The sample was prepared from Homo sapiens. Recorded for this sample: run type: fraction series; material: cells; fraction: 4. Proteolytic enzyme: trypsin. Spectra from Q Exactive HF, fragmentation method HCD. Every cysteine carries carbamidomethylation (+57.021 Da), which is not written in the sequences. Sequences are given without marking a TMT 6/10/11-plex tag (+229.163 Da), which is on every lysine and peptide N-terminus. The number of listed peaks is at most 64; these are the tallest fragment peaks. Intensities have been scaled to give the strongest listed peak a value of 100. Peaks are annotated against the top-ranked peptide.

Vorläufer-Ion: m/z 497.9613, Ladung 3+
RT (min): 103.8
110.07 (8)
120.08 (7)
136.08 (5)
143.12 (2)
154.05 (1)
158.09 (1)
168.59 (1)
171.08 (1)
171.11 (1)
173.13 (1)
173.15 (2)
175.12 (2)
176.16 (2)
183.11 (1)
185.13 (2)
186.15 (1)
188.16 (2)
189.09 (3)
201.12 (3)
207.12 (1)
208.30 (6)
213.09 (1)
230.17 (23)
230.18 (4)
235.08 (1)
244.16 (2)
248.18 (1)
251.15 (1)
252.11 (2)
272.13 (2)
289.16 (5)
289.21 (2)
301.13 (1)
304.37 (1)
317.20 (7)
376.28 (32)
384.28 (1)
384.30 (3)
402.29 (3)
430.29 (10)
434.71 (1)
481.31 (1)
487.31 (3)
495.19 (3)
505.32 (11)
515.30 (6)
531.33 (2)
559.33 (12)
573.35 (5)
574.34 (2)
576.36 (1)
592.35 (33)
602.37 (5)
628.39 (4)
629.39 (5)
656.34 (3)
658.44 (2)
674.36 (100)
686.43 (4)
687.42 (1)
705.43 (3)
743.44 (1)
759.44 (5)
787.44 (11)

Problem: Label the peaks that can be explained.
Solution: y1 (376.28); y2 (505.32); y3 (592.35); y4 (705.43); b1 (317.20); b2 (430.29); b3 (559.33); b4 (674.36); b5 (787.44); y2-H2O (487.31); y2-H2O^2 (244.16); y3-H2O (574.34); y4-H2O (687.42); b4-H2O (656.34); a1 (289.21); a2 (402.29); a3 (531.33); a5 (759.44); int LS-CO (173.13); int LS-H2O (183.11); int LS (201.12); whole tag (230.17)

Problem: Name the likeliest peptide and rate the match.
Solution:
1. SLEDLLSEK (99%)

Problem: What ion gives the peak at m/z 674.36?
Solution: The ion b4 accounts for m/z 674.36: the first 4 residues (SLED), charge 1+.

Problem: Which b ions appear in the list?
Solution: b1, b2, b3, b4 and b5.

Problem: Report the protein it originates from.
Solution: Microtubule-associated tumor suppressor 1 (MTUS1, Q9ULD2), residues 1083 to 1091.

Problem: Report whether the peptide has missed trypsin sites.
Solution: The peptide contains none.